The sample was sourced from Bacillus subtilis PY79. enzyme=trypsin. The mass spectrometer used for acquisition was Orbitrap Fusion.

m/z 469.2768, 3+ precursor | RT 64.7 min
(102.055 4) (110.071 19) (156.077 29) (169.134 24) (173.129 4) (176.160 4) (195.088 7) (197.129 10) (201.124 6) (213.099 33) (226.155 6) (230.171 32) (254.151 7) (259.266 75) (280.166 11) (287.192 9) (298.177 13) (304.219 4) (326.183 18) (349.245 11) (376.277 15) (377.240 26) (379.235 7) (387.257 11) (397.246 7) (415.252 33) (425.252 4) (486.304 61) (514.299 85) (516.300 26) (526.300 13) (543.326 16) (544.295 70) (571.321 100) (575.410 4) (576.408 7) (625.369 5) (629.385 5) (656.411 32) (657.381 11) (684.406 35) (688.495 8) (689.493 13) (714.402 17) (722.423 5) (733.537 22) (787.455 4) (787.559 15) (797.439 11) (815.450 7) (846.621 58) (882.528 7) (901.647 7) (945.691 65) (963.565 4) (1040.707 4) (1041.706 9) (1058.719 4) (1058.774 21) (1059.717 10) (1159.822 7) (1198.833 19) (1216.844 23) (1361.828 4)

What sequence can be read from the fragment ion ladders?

The precursor is at m/z 469.2768, its charge is 3+, and its neutral mass is 1404.809 Da.

y ladder as read from the C-terminus, with water plus a proton (19.018) as the base:
y1 156.077: +137.059 = H
y2 213.099: +57.022 = G
y3 326.183: +113.084 = L/I
y4 425.252: +99.069 = V
y5 526.300: +101.048 = T
y6 625.369: +99.069 = V
y7 722.423: +97.054 = P
Gap from the last y ion to MH+: 683.39 = a gap, left open

The b-ion series, read from the N-terminus, with a start of 1.007 (one proton):
b1 377.240: +376.233 = F with the terminal +229.16
b2 514.299: +137.059 = H
b3 571.321: +57.022 = G
b4 684.406: +113.085 = L/I

Matched peptide: [+229.1629]-FHGLPVTVIGH. Calculated mass: 1404.808 Da. The masses do not tell L from I, so that choice is not read from the ladders.

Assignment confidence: almost certain
Identified fragments:
110.071 imm(H)
156.077 y1
195.088 y2-H2O
213.099 y2
230.171 intact tag
280.166 internal PVT-H2O
298.177 internal PVT
326.183 y3
349.245 a1
377.240 b1
397.246 internal PVTV
425.252 y4
486.304 a2
514.299 b2
526.300 y5
543.326 a3
571.321 b3
625.369 y6
656.411 a4
684.406 b4
722.423 y7
963.565 b7-H2O